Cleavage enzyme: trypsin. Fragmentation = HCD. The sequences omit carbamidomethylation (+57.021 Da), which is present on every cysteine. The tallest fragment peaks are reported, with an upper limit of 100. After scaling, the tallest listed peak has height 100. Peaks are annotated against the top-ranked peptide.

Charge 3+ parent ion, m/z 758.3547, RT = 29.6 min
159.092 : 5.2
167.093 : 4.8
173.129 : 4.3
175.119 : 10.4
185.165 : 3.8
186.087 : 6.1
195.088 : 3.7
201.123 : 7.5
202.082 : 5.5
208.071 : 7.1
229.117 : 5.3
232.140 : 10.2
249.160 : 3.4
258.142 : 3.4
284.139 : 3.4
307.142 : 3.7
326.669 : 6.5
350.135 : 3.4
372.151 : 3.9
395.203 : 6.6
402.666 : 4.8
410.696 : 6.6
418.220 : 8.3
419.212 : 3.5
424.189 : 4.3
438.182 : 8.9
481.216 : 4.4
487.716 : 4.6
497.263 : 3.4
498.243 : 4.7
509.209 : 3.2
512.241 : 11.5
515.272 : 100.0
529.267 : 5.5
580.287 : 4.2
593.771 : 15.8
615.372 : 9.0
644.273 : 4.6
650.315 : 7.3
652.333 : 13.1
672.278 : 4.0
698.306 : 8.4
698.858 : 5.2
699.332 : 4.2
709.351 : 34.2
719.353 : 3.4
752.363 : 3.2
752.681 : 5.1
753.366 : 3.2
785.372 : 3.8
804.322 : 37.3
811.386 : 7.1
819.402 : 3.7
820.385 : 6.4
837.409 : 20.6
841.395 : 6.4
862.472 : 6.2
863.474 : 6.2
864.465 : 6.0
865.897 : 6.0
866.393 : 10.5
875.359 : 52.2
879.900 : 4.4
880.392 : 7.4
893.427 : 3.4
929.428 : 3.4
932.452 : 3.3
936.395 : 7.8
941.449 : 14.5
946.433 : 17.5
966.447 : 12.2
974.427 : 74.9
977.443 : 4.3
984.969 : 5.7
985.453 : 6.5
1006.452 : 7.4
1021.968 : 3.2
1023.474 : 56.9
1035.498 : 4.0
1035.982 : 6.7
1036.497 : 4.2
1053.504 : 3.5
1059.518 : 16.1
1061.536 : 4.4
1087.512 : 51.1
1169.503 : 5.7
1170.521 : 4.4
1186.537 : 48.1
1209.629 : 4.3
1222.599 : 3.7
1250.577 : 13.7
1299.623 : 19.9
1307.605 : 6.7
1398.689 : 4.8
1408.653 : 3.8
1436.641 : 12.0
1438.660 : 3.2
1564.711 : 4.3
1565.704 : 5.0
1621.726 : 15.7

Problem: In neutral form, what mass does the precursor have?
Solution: Neutral mass: 2272.042 Da; formula: (m/z − 1.00728) × 3.

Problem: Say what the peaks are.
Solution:
m/z 175.119: y1
m/z 232.140: y2
m/z 418.220: y3
m/z 515.272: y4
m/z 258.142: y4++
m/z 652.333: y5
m/z 326.669: y5++
m/z 709.351: y6
m/z 837.409: y7
m/z 419.212: y7++
m/z 966.447: y8
m/z 1023.474: y9
m/z 512.241: y9++
m/z 1186.537: y10
m/z 593.771: y10++
m/z 1299.623: y11
m/z 650.315: y11++
m/z 1398.689: y12
m/z 529.267: b3
m/z 804.322: b5
m/z 402.666: b5++
m/z 875.359: b6
m/z 438.182: b6++
m/z 974.427: b7
m/z 487.716: b7++
m/z 1087.512: b8
m/z 1250.577: b9
m/z 1307.605: b10
m/z 1436.641: b11
m/z 1564.711: b12
m/z 1621.726: b13
m/z 879.900: b14++
m/z 497.263: y4-H2O
m/z 498.243: y4-NH3
m/z 820.385: y7-NH3
m/z 410.696: y7-NH3++
m/z 1006.452: y9-NH3
m/z 1169.503: y10-NH3
m/z 672.278: b4-NH3
m/z 946.433: a7
m/z 1059.518: a8
m/z 1408.653: a11
m/z 752.681: precursor-NH3+++
m/z 167.093: internal-GH-CO
m/z 186.087: internal-QG
m/z 195.088: internal-GH
m/z 284.139: internal-PW
m/z 350.135: internal-YGE
m/z 372.151: internal-GEQG
m/z 159.092: immonium W
m/z 1565.704: b12 M+1

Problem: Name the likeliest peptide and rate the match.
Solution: RWWCDAVLYGEQGHPWGR
Probability: 0.99

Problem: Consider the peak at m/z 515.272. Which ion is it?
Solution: You are looking at y4 at m/z 515.272, which corresponds to the last 4 residues (PWGR), charge 1+.

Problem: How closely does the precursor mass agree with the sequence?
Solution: A theoretical m/z of 758.3534 puts the error at +1.7 ppm.

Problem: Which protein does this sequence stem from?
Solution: Integrin alpha-X (ITGAX, P20702), residues 503 to 520.

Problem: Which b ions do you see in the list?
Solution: b3, b5, b6, b7, b8, b9, b10, b11, b12, b13 and b14.